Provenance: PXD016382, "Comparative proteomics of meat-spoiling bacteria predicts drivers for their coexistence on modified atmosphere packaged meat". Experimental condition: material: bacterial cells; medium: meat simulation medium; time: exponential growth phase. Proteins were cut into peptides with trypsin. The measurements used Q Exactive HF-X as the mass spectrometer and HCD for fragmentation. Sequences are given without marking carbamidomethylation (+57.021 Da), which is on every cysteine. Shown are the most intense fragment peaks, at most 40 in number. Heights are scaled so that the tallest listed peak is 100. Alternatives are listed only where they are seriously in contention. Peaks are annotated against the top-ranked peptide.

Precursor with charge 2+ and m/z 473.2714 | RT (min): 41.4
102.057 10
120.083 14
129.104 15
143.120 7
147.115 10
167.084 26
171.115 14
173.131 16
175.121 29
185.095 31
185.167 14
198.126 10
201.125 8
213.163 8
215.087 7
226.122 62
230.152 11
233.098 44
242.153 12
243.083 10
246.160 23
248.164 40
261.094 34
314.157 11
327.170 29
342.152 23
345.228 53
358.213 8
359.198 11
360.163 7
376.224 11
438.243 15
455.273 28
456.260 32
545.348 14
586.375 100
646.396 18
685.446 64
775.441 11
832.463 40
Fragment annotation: {"102.057": "a1", "143.120": "int VA-28", "171.115": "int VA", "175.121": "y1", "185.167": "int VL-28", "213.163": "int VL", "233.098": "a2", "242.153": "int LQ", "243.083": "b2-18", "246.160": "y2", "261.094": "b2", "342.152": "b3-18", "345.228": "y3", "360.163": "b3", "456.260": "y4-17", "586.375": "y5", "685.446": "y6"}
Sequences that fit:
1. EMVLQVAR: 99%
Modified residues: none
Elemental formula: C40H72N12O12S
Calculated mass: 944.5113 Da
Share of listed intensity explained: 52%
Cleavages seen: 5 of 7
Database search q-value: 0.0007